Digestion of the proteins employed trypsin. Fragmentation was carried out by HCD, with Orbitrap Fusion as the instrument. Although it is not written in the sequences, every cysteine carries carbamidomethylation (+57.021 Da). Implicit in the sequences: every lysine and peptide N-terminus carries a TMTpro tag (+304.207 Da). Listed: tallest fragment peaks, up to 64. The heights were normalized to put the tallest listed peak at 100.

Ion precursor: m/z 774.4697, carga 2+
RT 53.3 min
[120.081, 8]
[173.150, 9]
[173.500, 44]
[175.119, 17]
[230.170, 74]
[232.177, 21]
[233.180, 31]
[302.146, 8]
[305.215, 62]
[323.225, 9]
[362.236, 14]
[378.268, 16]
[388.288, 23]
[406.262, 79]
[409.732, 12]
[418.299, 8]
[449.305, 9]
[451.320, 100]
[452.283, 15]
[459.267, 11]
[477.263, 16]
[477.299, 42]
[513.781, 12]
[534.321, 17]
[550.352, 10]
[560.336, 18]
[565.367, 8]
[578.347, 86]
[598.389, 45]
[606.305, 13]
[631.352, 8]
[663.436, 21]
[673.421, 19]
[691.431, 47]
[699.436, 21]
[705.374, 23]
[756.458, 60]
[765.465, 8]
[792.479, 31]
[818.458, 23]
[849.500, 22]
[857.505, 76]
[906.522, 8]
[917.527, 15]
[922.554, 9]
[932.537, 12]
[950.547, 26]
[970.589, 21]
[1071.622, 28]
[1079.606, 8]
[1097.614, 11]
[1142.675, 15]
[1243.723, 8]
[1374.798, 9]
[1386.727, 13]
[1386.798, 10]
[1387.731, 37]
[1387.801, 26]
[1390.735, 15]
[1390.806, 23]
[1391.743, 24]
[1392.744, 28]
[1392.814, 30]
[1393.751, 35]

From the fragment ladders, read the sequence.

The precursor ion at m/z 774.4697 carries charge 2+, so its neutral mass is 1546.925 Da.

We read the y series from the C-terminus, starting from water plus a proton (19.018):
y1 451.320: +432.302 = K(+304.21)
y2 598.389: +147.069 = F
y3 699.436: +101.047 = T
y4 756.458: +57.022 = G
y5 857.505: +101.047 = T
y6 970.589: +113.084 = L/I
y8 1142.675: +172.086 = a mass that would fit A + T
Gap between the last y ion and the whole peptide (MH+): 405.26 = T with the terminal +304.21

b series, read from the N-terminus, beginning at a proton (1.007):
b1 406.262: +405.255 = T with the terminal +304.21
b2 477.299: +71.037 = A
b3 578.347: +101.048 = T
b4 691.431: +113.084 = L/I
b5 792.479: +101.048 = T
b6 849.500: +57.021 = G
b7 950.547: +101.047 = T
b8 1097.614: +147.067 = F
End of the b ladder to MH+ - H2O: 432.31 = K(+304.21)

TATITGTFK is the matched peptide, and its calculated mass is 1546.922 Da. Caveat: nothing in these steps tells L from I.

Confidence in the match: 99%
Fragment matches: imm(F) at 120.08 | cleaved tag at 305.22 | a1 at 378.27 | b1 at 406.26 | a2 at 449.31 | y1 at 451.32 | b2 at 477.30 | a3 at 550.35 | b3-H2O at 560.34 | b3 at 578.35 | y2 at 598.39 | a4 at 663.44 | b4-H2O at 673.42 | b4 at 691.43 | y3 at 699.44 | y4 at 756.46 | prec-H2O^2+ at 765.47 | b5 at 792.48 | b6 at 849.50 | y5 at 857.51 | a7 at 922.55 | b7-H2O at 932.54 | b7 at 950.55 | y6 at 970.59 | b8-H2O at 1079.61 | b8 at 1097.61 | y8 at 1142.68